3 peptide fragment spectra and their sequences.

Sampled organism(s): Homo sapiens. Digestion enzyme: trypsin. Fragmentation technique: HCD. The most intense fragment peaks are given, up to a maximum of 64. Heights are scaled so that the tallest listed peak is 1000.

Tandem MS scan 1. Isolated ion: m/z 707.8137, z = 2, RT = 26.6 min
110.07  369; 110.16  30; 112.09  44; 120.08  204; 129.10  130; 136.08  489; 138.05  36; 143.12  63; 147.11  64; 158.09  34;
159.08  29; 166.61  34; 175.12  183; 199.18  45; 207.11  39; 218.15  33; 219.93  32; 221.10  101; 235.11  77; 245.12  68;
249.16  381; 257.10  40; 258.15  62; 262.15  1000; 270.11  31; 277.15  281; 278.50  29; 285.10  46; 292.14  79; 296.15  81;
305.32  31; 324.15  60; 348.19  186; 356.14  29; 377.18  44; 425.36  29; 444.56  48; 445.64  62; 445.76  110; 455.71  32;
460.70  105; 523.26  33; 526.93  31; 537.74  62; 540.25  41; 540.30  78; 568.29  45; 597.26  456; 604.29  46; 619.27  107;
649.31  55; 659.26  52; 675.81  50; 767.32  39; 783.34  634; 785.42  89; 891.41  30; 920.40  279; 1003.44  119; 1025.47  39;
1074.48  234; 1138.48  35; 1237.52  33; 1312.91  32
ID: IYAM(ox)HWGYDSR [almost certain, 99%]
Modifications: oxidation on M4
Molecular formula: C64H87N17O18S
Monoisotopic mass: 1413.6136 Da
Bond coverage: 9 of 10
Protein: Guanine nucleotide-binding protein subunit beta-4 (GNB4, Q9HAV0)
Position in protein: 58-68
Taxon: Homo sapiens
Marked peaks:
mz,ion
110.07,imm. H
112.09,imm. R-NH3
136.08,imm. Y
158.09,y1-NH3
175.12,y1
207.11,int(YA-CO)
235.11,int(YA)
245.12,y2-NH3
249.16,a2
257.10,int(M(ox)H-CO)
262.15,y2
277.15,b2
285.10,int(M(ox)H)
296.15,int(HW-CO)
324.15,int(HW)
348.19,b3
356.14,int(AM(ox)H)
377.18,y3
460.70,y7++
540.25,y4
568.29,b5-CH4SO
597.26,y5
675.81,precursor-CH4SO++
783.34,y6
920.40,y7
1003.44,y8-CH4SO
1074.48,y9-CH4SO
1138.48,y9

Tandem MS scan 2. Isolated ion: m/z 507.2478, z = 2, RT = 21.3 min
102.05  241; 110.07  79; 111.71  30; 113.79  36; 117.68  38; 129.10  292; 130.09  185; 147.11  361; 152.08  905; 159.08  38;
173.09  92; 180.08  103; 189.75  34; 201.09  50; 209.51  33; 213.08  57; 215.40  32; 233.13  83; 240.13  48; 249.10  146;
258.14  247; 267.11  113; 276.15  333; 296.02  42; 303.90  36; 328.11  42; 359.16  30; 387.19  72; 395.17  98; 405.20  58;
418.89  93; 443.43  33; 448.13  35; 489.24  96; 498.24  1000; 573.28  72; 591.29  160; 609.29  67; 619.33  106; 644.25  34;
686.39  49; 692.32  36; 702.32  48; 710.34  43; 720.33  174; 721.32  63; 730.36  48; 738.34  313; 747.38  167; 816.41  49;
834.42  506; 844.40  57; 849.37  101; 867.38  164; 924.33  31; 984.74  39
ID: (ac)-HSQLTEEK [almost certain, 99%]
Modifications: acetylation on the N-terminus
Molecular formula: C42H68N12O17
Monoisotopic mass: 1012.4825 Da
Bond coverage: 6 of 7
Protein: Myosin-11 (MYH11, P35749)
Position in protein: 882-889
Taxon: Homo sapiens
Marked peaks:
mz,ion
102.05,imm. E
110.07,imm. H
129.10,y1-H2O
130.09,y1-NH3
147.11,y1
152.08,a1
180.08,b1
249.10,b2-H2O
258.14,y2-H2O
267.11,b2
276.15,y2
387.19,y3-H2O
395.17,b3
405.20,y3
498.24,precursor-H2O++
591.29,b5-H2O
609.29,b5
619.33,y5
710.34,a6
720.33,b6-H2O
730.36,y6-NH3
738.34,b6
747.38,y6
816.41,y7-H2O
834.42,y7
849.37,b7-H2O
867.38,b7

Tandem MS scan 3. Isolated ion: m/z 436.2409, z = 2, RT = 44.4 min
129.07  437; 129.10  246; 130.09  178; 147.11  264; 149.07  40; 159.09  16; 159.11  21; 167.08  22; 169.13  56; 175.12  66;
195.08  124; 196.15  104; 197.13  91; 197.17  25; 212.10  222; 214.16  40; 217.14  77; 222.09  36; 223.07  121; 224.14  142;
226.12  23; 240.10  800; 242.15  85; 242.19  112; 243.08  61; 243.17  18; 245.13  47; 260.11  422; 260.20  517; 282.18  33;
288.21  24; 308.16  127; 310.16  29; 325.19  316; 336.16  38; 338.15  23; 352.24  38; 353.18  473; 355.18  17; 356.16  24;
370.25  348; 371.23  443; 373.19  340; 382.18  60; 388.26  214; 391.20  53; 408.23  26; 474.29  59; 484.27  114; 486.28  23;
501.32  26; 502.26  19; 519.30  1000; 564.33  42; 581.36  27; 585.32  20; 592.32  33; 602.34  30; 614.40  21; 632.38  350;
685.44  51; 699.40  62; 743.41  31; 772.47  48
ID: (pyro)-QQIMQLK [almost certain, 99%]
Modifications: cyclisation to pyroglutamate on the N-terminus
Molecular formula: C38H66N10O11S
Monoisotopic mass: 870.4633 Da
Bond coverage: 5 of 6
Protein: Glypican-1 (GPC1, P35052)
Position in protein: 455-461
Taxon: Homo sapiens
Marked peaks:
mz,ion
129.10,y1-H2O
130.09,y1-NH3
147.11,y1
212.10,a2
214.16,int(QI-CO)
217.14,int(IM-CO)
222.09,b2-H2O
223.07,b2-NH3
240.10,b2
242.15,int(QI)
242.19,y2-H2O
243.17,y2-NH3
245.13,int(IM)
260.11,int(MQ)
260.20,y2
325.19,a3
336.16,b3-NH3
353.18,b3
370.25,y3-H2O
371.23,y3-NH3
373.19,int(QIM)
388.26,y3
486.28,int(IMQL)
519.30,y4
632.38,y5
743.41,y6-NH3